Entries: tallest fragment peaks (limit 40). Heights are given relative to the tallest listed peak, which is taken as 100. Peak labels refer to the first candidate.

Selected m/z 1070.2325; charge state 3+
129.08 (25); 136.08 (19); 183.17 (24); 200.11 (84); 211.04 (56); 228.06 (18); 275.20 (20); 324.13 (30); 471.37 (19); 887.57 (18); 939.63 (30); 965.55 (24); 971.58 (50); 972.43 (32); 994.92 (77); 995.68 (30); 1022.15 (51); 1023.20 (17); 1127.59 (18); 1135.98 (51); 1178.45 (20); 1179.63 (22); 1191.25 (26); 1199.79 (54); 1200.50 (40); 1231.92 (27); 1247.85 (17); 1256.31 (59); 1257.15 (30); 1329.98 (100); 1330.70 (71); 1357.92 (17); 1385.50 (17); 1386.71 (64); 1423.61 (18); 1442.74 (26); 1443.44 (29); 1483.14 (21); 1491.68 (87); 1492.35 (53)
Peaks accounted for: 275.20 y3+ +GAK, 887.57 y10+, 1179.63 y12+ +YE, 971.58 y19++, 1022.15 y20++ +T, 1135.98 y22++ +NI, 1199.79 y23++ +Q, 1256.31 y24++ +L, 1329.98 y25++ +F, 1386.71 y26++ +I, 1442.74 y27++ +L, 1491.68 y28++ +P, 994.92 y28+++, 228.06 b2+ +NI, 939.63 b8+, 129.08 y1-H2O+, 200.11 a2+ or y2-H2O+, 136.08 immonium Y
Putative peptide: NIPLIFLQNITGFMVGRDYEAGGIAKDGAK
Assignment confidence: good, 90%
Next best: nothing close
PTMs: none
Theoretical neutral mass: 3207.6751 Da
Bonds covered: 12 of 29
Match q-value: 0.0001
Neutral mass: 3207.676 Da
Order not shown by the fragments: N1-I2, N9-I10, G12-D18, Y19-E20, A21-D27, G28-K30

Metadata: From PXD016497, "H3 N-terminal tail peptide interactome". The sample analysed here came from Xenopus laevis. The sample: material: egg extract; extract: biotinylated H3.3 N-terminal tail peptide pull-down, streptavidin beads. Proteolytic enzyme: trypsin. The measurements used Orbitrap Fusion as the mass spectrometer and HCD for fragmentation. The fragment scans are low resolution (about ±0.5 m/z).